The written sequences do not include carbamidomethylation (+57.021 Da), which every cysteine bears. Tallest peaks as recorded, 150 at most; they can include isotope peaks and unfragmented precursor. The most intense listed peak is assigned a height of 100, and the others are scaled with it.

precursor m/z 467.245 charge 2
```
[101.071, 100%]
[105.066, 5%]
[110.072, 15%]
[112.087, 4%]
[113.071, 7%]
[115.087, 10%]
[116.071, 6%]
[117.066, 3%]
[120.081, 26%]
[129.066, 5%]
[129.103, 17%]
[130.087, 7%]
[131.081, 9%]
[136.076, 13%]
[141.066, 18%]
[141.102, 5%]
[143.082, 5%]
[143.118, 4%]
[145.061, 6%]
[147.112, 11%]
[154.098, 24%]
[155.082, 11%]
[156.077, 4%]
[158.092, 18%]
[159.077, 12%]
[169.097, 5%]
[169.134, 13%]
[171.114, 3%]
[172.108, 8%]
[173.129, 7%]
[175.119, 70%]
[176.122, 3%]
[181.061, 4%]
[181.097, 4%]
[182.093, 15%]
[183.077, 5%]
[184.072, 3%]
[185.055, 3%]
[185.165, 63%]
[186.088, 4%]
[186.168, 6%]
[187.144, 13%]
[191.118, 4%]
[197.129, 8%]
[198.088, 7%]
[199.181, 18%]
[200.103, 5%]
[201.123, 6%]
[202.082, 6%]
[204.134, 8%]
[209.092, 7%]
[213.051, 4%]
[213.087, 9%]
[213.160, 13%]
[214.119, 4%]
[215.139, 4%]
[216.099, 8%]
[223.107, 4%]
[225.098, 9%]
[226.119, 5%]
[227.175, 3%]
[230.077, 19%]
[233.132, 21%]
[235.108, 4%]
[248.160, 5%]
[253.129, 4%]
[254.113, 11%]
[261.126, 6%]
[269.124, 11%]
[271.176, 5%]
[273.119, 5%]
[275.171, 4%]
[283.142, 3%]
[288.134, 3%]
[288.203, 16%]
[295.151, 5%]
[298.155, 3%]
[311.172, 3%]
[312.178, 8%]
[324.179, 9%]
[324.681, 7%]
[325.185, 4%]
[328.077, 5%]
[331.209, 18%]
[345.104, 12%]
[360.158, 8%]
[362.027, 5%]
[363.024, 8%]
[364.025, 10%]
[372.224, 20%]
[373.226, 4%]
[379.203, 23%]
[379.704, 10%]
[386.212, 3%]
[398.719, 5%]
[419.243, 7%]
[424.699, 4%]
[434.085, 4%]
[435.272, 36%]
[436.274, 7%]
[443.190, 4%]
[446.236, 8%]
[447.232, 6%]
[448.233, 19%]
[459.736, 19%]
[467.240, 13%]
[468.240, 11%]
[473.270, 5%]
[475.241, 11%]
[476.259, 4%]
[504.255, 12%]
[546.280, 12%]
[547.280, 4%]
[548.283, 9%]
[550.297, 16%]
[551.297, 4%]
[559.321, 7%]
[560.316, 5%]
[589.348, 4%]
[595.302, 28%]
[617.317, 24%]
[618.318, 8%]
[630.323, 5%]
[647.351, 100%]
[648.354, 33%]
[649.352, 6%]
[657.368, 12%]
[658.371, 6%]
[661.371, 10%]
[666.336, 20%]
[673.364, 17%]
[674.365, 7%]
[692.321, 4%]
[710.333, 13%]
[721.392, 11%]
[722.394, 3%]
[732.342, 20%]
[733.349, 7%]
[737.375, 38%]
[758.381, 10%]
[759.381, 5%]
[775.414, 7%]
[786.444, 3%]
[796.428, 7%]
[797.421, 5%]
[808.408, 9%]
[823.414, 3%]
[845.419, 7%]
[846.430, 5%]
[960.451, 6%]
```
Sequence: ASQPDFLR
ID confidence: 99%
Modified residues: none | Chemical formula: C41H64N12O13 | Calculated monoisotopic mass: 932.4716 Da | Matched intensity: 36% | Bond coverage: 6 of 7 | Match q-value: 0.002
Ion assignments:
imm. Q	101.071
imm. R-NH3	112.087
imm. F	120.081
a2	131.081
b2-H2O	141.066
y1-NH3	158.092
b2	159.077
y1	175.119
y1 isotope	176.122
b3-H2O	269.124
y2-NH3	271.176
y2	288.203
y5++	324.179
y5++ isotope	324.681
y5++ 2nd isotope	325.185
internal PDF	360.158
y6-H2O++	379.203
y6-H2O++ isotope	379.704
y3	435.272
y3 isotope	436.274
precursor++	467.240
y4	550.297
y4 isotope	551.297
y5-NH3	630.323
y5	647.351
y5 isotope	648.354
y5 2nd isotope	649.352
y6-NH3	758.381
y6-NH3 isotope	759.381
y6	775.414
y7-NH3	845.419
y7-NH3 isotope	846.430
Probably mixed in: IVNDDLDAAYHR [z=3] - b2 213.160, y2 312.178, y3 475.241, y4 546.280, y5 617.317, y6 732.342, y8 960.451

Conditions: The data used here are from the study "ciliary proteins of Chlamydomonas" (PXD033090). The sample comes from Chlamydomonas reinhardtii. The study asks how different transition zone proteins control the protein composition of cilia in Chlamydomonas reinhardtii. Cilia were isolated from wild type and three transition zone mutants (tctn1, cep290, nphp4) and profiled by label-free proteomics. Sample details: strain: 21gr (CC-1690, mt+); genotype: wild type; material: cilia. Cleavage enzyme: trypsin. Fragmentation: HCD; instrument: Q Exactive HF.